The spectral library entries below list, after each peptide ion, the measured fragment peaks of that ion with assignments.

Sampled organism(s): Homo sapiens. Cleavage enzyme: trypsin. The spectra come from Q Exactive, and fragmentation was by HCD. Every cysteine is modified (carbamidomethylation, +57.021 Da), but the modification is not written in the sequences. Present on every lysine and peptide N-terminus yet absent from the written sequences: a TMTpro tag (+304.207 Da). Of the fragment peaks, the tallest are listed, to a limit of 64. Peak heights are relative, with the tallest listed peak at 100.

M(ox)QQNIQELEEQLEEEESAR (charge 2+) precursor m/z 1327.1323
112.087 14 immonium R-NH3
158.092 23 y1-NH3
175.119 100 y1
230.170 60
233.180 24
241.082 20 internal-EE-H2O
243.134 14 internal-EL
246.156 25 y2
258.108 20 internal-QE
259.092 21 internal-EE
276.216 37
305.214 51 tag ion
316.161 14 y3-NH3
333.188 90 y3
354.166 12
360.256 32
371.193 15 internal-IQE
388.251 87
452.249 59 b1
462.230 71 y4
462.298 19
482.224 13
488.314 19
500.234 13 internal-QELE
516.310 55 b2-CH4SO
533.336 17
580.308 22 b2
591.272 81 y5
616.373 23
644.368 50 b3-CH4SO
708.365 22 b3
720.315 78 y6
730.417 17
758.410 93 b4-CH4SO
822.409 43 b4
843.499 26
849.358 43 y7
871.495 61 b5-CH4SO
935.493 24 b5
962.441 40 y8
999.553 33 b6-CH4SO
1073.478 19 y9-NH3
1090.500 50 y9
1128.596 34 b7-CH4SO
1192.594 15 b7
1201.532 13 y10-H2O
1219.543 61 y10
1241.682 15 b8-CH4SO
1252.609 20
1286.624 27
1295.133 72 parent-CH4SO++
1348.586 41 y11
1370.725 13 b9-CH4SO
1461.669 58 y12
1572.701 12 y13-H2O
1590.712 32 y13
1701.750 27 y14-NH3
1718.772 38 y14
1831.858 22 y15
1945.902 20 y16
2184.996 12 y18-NH3
2417.125 15
2428.132 13
2429.134 31
Chance of being right: 99%

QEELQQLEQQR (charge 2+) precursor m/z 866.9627
101.071 12 immonium Q
110.071 7
112.087 6 immonium R-NH3
158.092 11 y1-NH3
175.119 42 y1
230.170 20
233.180 12
239.114 6
240.098 14
242.150 6
243.134 5
257.124 7
258.108 8
268.140 5
269.124 7
286.151 10 y2-NH3
303.178 8 y2
305.214 10 tag ion
353.181 11 internal-ELQ-H2O
370.208 7 internal-LQQ
371.192 9 internal-ELQ
380.157 7
396.200 7
397.183 6
405.278 10 a1
414.208 10 y3-NH3
431.236 42 y3
433.273 24 b1
481.242 5
482.225 7
499.252 5 internal-ELQQ
534.321 5 a2
560.279 9 y4
562.316 15 b2
663.365 8 a3
673.362 12 y5
691.358 43 b3
776.448 6 a4
801.420 10 y6
804.444 23 b4
858.452 6 parent-NH3++
929.480 10 y7
932.500 21 b5
1042.563 24 y8
1060.558 13 b6
1171.606 20 y9
1173.641 6 b7
1300.651 15 y10
1302.675 7 b8
1411.687 5
1428.704 6
1500.761 7
1501.744 6
1503.749 12
1554.755 18
1555.754 23
1558.765 13
1560.772 25
1571.781 54
1572.782 100
1576.794 69
1577.797 97
1600.766 6
1604.786 7
Chance of being right: 99%

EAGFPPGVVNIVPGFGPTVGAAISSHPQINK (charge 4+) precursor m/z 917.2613
110.072 9 immonium H
120.081 12 immonium F
136.076 4
155.081 9 internal-PG
159.092 5
175.119 5
200.139 5 internal-NI-CO
214.119 7 internal-VN
226.119 4 internal-PQ
228.134 4 internal-NI
230.170 6
252.134 17 internal-PPG
302.149 3 internal-GFP
305.214 7 tag ion
321.208 3
323.207 12
327.202 4 internal-VNI
351.202 16 internal-PPGV
359.171 4 internal-PGFG
403.722 7
434.257 5 b1
450.271 8 internal-PPGVV
451.320 16 y1
480.759 4
505.295 4 b2
530.294 10
539.260 6
562.316 14 b3
564.314 16 internal-PPGVVN
565.363 10 y2
628.346 4
638.329 5
647.404 4
652.305 5
656.339 3
677.397 8
678.448 5 y3
681.389 18 a4
693.391 8
708.381 6
709.384 100 b4
763.934 6 y12++
799.372 5
806.436 5 b5
842.452 17
853.513 5
856.422 6
871.465 3
903.558 34 y5
906.450 8
912.440 4
941.029 5 y16++
960.510 12 b7
984.548 4
1008.572 5
1040.619 4 y6
1059.578 11 b8
1083.595 5
1091.600 11 y19++
1214.682 5 y8
1272.689 4 b10
1279.640 8
1298.672 3
1526.863 5 y12
Chance of being right: 99%

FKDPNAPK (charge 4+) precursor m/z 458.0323
110.072 9
120.081 17 immonium F
136.076 3
141.102 3
167.081 5
175.119 5
184.109 3 internal-PN-CO
185.092 3 internal-DP-CO
190.122 4
194.137 2
194.647 3
198.076 5
212.103 23 internal-PN
212.648 3
213.087 2 internal-DP
230.170 22
232.177 3
233.180 3
238.118 13
248.195 3
274.189 3
274.689 45 y2++
283.139 4 internal-PNA
304.211 2
305.213 35 tag ion
321.209 11
323.225 4
388.287 19
404.753 3
409.335 2
418.298 3
424.287 7 a1
428.799 8
440.282 4
442.295 3
442.795 29 b2++
450.315 5
451.319 77 y1
452.282 18 b1
461.304 3
464.316 7
469.309 4
477.306 3
499.807 12
500.309 100 b3++
504.845 2
526.839 2
547.370 3
548.334 7 internal-KD
548.372 77 y2
591.859 8
605.354 2
605.857 20 b5++
619.408 3 y3
729.463 3
730.467 3
770.444 3
838.470 2
839.474 6
841.484 9
844.492 14
1052.572 3
1054.574 3
1055.591 4
Chance of being right: 98%